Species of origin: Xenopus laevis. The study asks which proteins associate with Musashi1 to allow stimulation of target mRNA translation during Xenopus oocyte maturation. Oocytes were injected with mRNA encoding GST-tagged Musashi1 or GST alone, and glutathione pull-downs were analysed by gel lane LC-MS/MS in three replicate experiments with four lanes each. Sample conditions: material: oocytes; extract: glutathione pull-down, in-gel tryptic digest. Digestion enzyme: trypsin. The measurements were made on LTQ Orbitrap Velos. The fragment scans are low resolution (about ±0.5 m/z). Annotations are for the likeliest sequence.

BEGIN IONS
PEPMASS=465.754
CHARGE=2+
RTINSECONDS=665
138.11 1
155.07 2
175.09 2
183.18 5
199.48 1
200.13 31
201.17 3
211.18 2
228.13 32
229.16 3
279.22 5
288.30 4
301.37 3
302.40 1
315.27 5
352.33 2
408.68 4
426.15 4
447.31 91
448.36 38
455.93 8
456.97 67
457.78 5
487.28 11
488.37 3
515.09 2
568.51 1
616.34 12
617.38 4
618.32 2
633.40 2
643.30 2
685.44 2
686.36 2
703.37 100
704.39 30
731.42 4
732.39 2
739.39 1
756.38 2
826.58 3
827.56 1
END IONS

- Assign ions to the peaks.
  703.37 [y6], 456.97 [prec-H2O^2+], 228.13 [b2], 200.13 [a2], 704.39 [y6 M+1], 487.28 [a5], 408.68 [y7^2+], 288.30 [y2], 685.44 [y6-H2O], 756.38 [b7], 352.33 [y6^2+], 643.30 [b6], 175.09 [y1]

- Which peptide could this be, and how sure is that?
  NLGTEQIR (0.95)

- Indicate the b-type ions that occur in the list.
  b2, b6 and b7.